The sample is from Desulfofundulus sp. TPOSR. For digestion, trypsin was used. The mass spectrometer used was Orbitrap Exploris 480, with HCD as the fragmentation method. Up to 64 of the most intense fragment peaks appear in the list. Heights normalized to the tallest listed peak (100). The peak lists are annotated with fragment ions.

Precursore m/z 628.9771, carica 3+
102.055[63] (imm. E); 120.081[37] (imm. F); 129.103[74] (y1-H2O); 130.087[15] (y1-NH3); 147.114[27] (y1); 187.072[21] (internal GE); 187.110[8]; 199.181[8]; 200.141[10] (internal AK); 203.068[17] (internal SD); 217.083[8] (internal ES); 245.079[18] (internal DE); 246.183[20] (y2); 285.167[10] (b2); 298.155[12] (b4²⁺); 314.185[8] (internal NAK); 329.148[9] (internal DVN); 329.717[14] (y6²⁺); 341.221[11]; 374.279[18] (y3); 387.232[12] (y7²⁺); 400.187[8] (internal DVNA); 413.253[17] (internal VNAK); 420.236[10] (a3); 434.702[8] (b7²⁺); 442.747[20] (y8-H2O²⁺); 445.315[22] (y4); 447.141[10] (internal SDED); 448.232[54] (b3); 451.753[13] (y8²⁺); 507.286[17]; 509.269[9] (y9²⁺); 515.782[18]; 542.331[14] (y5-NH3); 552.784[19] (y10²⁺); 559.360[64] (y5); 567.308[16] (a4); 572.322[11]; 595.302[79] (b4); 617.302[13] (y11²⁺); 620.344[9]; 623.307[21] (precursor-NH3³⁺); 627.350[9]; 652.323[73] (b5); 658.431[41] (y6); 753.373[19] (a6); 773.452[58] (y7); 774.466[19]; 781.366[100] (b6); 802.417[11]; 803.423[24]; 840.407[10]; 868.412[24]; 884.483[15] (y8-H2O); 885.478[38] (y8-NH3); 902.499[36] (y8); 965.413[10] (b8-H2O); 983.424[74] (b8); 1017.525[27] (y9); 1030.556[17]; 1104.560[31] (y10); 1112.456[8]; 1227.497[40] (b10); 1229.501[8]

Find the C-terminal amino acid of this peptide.
Lysine [K].

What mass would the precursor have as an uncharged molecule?
Take the m/z, subtract 1.00728, multiply what remains by 3, and you get 1883.909 Da.

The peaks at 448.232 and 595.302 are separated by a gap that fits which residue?
A gap of 147.070 fits phenylalanine (F), residue mass 147.068.

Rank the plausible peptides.
RQYFGESDEDVNAKVK
Probability: 99%
Other possibilities: none in contention

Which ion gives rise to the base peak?
Ion b6 is the peak at m/z 781.366: the first 6 residues (RQYFGE), charge 1+.

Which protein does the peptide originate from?
Triosephosphate isomerase (tpiA, A0A1M6C4Q7, Desulfofundulus thermosubterraneus), residues 99 to 114.

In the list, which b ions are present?
b2, b3, b4, b5, b6, b7, b8 and b10.

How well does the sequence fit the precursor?
Calc. m/z 628.9744, error +4.3 ppm.